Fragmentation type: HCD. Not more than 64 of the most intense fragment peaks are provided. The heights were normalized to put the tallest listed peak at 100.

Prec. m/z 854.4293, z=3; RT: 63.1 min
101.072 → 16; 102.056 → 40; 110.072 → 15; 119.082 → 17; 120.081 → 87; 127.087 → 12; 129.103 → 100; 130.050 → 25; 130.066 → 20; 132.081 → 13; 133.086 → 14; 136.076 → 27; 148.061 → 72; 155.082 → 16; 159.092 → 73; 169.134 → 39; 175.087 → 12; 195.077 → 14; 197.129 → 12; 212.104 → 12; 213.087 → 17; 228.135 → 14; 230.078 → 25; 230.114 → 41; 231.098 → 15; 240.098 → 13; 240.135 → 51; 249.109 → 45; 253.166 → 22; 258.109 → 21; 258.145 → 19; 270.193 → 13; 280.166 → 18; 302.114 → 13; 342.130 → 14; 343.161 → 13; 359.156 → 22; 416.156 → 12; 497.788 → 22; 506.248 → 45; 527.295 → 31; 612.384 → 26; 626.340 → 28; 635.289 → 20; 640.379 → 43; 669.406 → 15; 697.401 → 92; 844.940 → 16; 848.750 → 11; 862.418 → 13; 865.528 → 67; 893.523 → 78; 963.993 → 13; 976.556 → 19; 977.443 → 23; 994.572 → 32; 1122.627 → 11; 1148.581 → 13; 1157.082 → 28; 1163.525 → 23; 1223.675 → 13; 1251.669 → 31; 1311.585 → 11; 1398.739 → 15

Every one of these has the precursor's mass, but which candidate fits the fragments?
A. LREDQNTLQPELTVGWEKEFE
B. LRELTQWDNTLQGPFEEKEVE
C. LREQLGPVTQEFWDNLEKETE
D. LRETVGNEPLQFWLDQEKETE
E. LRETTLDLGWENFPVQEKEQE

Answer: C, LREQLGPVTQEFWDNLEKETE. Looking at matched b and y ions, we get 2 for A, 2 for B, 20 for C, 7 for D and 2 for E.

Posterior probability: 99%
Marked peaks: y1 = 148.06; y2 = 249.11; y4 = 506.25; y5 = 635.29; y7 = 862.42; y8 = 977.44; y9 = 1163.53; b2 = 270.19; b4 = 527.30; b5 = 640.38; b6 = 697.40; b8 = 893.52; b9 = 994.57; b9^2 = 497.79; b10 = 1122.63; b11 = 1251.67; b11^2 = 626.34; b12 = 1398.74; b16^2 = 963.99; b19^2 = 1157.08; y1-18 = 130.05; y2-18 = 231.10; b2-17 = 253.17; b2-17^2 = 127.09; b9-18 = 976.56; a5 = 612.38; a6 = 669.41; a8 = 865.53; a11 = 1223.68; precursor-17^3 = 848.75; int GP = 155.08; int PV-28 = 169.13; int PV = 197.13; int TQ-18 = 212.10; int NL = 228.14; int DN = 230.08; int TQ = 230.11; int EQ-18 = 240.10; int EK-18 = 240.14; int EQ = 258.11; int EK = 258.15; int WD = 302.11; int DNL = 343.16; int TQE = 359.16; int WDN = 416.16; imm(Q) = 101.07; imm(E) = 102.06; imm(F) = 120.08; imm(W) = 159.09